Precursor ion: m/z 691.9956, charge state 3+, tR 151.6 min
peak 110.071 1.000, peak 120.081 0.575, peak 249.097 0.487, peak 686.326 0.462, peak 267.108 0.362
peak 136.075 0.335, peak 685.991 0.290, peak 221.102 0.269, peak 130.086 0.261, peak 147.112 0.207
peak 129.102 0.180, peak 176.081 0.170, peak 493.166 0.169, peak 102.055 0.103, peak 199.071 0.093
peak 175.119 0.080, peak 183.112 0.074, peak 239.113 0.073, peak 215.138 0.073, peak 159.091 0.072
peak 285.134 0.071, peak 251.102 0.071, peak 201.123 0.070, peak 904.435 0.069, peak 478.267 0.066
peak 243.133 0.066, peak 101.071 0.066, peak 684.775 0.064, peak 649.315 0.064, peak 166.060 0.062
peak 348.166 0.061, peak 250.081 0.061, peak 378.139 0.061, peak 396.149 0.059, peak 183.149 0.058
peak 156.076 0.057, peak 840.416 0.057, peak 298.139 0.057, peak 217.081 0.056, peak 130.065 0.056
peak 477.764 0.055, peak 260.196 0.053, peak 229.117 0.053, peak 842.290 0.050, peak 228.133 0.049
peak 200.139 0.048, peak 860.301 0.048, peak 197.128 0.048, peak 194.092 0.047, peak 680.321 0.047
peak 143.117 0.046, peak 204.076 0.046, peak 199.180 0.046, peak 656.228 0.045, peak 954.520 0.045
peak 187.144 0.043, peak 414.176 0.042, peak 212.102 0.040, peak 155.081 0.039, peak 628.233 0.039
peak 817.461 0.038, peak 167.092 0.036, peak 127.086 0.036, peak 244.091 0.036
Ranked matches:
#1 EHEDYADLFHEVSELIK [very high, 99%]
PTMs: none
Formula: C93H136N22O32
Calculated monoisotopic mass: 2072.9691 Da
From protein: Bm14022 (Bm14022, A0A1P6BMR6)
Species: Brugia malayi
Order not shown by the fragments: E1-H2, D4-D7, L8-F9, E11-E14
Matched peaks:
102.055  a1
110.071  imm. H
120.081  imm. F
129.102  y1-H2O
130.086  y1-NH3
136.075  imm. Y
147.112  y1
187.144  y3^2
199.071  internal SE-H2O
201.123  internal DL-CO
215.138  internal EL-CO
217.081  internal SE
229.117  internal DL
239.113  a2
243.133  internal EL
249.097  b2-H2O
260.196  y2
267.108  b2
285.134  internal FH
378.139  b3-H2O
396.149  b3
414.176  internal FHE
477.764  y8^2
478.267  y8^2 isotope
493.166  b4-H2O
656.228  b5-H2O
684.775  b11-H2O^2
685.991  parent-H2O^3
686.326  parent-H2O^3 isotope
817.461  y7
842.290  b7-H2O
860.301  b7
904.435  y15^2
954.520  y8

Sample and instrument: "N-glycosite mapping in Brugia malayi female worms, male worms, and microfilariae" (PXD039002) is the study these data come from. Origin (species): Brugia malayi. Worm lysis in SDS/DTT, FASP trypsin digestion, optional Fbs1-GYR N-glycopeptide enrichment, PNGase F deglycosylation in 18O water; nanoLC C18 (Aurora 25 cm) 180 min gradient, Q Exactive, top-10 stepped-energy HCD, technical triplicates. The sample: material: microfilariae; time: microfilariae; treatment: PNGase F deglycosylation in 18O water; extract: total tryptic peptides (no enrichment). Digestion protease: trypsin. Recorded with HCD fragmentation (instrument: Q Exactive).